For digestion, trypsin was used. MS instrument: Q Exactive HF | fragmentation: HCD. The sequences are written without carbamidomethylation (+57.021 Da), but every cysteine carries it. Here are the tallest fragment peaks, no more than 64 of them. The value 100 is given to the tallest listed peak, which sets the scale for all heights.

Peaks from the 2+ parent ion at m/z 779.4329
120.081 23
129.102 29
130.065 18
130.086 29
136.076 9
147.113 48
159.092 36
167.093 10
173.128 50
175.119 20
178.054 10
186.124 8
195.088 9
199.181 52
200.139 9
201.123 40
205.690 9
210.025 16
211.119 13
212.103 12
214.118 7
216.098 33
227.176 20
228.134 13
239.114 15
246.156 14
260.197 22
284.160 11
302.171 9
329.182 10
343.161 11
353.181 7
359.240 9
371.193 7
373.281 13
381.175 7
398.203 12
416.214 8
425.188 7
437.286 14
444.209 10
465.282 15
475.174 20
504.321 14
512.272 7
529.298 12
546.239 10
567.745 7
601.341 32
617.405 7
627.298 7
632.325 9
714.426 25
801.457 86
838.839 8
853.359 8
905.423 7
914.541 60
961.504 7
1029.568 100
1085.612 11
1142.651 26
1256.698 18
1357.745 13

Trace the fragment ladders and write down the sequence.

The uncharged mass of the precursor at m/z 779.4329 (2+) is 1556.851 Da.

Reading the y ions from the C-terminus, with water plus a proton (19.018) as the start:
y1 175.119: +156.101 = R
y2 246.156: +71.037 = A
y3 359.240: +113.084 = L/I
y5 601.341: +242.101 = a gap, perhaps N + Q
y6 714.426: +113.085 = L/I
y7 801.457: +87.031 = S
y8 914.541: +113.084 = L/I
y9 1029.568: +115.027 = D
y10 1142.651: +113.083 = L/I
y11 1256.698: +114.047 = N
y12 1357.745: +101.047 = T
What remains between the final y ion and the whole peptide (MH+)? 200.11 = a gap, perhaps L/I + S, or T + V

b ladder from the N-terminus, baseline proton = 1.007:
b2 201.123: +200.116 = a gap, perhaps L/I + S, or T + V
b3 302.171: +101.048 = T
b4 416.214: +114.043 = N
b5 529.298: +113.084 = L/I

Result: [200.116 Da]TNLDLSL[242.101 Da]LAR, incomplete where a mass is shown. L is written for L/I.

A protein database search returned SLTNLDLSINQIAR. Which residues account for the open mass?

200.116 = SL (calculated 200.116)
242.101 = NQ (calculated 242.102)
Total: 1556.852 Da calculated, 1556.851 Da from the precursor.

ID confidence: 0.99
Peaks accounted for: [(173.128, "a2"), (175.119, "y1"), (200.139, "NL-CO internal"), (201.123, "b2"), (216.098, "TN internal"), (228.134, "NL internal"), (246.156, "y2"), (284.160, "b3-H2O"), (302.171, "b3"), (329.182, "LTN internal"), (343.161, "NLD internal"), (359.240, "y3"), (398.203, "b4-H2O"), (416.214, "b4"), (444.209, "TNLD internal"), (512.272, "b5-NH3"), (529.298, "b5"), (601.341, "y5"), (627.298, "b6-NH3"), (714.426, "y6"), (801.457, "y7"), (914.541, "y8"), (1029.568, "y9"), (1142.651, "y10"), (1256.698, "y11"), (1357.745, "y12")]